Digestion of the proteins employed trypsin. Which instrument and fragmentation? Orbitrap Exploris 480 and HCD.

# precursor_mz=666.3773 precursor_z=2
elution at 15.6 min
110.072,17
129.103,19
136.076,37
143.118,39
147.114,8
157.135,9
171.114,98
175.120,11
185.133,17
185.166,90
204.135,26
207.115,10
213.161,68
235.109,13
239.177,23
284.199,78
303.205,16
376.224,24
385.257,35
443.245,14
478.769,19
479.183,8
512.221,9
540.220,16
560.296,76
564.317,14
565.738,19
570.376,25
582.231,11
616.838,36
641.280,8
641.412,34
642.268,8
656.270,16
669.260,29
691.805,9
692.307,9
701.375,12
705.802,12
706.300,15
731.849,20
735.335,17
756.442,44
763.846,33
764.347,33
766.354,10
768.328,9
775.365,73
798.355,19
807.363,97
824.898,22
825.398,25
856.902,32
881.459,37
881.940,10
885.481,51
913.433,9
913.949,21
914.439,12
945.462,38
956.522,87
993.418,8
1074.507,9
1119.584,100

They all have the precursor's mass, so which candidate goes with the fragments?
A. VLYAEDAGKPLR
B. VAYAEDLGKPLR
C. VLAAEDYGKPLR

It is A, VLYAEDAGKPLR. Series b and y, matched ions: 14 for A, 5 for B and 8 for C.

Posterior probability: 0.99
Assigned peaks: Imm-Y (136.076) | y1 (175.120) | a2 (185.166) | YA-28 internal (207.115) | b2 (213.161) | YA internal (235.109) | b3 (376.224) | y3 (385.257) | y8(2+) (443.245) | y9(2+) (478.769) | YAED internal (479.183) | y10(2+) (560.296) | y5 (570.376) | y11(2+) (616.838) | y6 (641.412) | y7 (756.442) | y8 (885.481) | y9 (956.522) | y10 (1119.584)
Likely interfering peptide: VALVSGGGSGHEPM(ox)HGGFVGK, charge 3, m/z 666.00; its peaks: y1 (147.114) | b2 (171.114) | y2 (204.135) | b3 (284.199) | y3 (303.205) | y6 (564.317) | y7 (701.375) | y9 (945.462) | y10 (1074.507)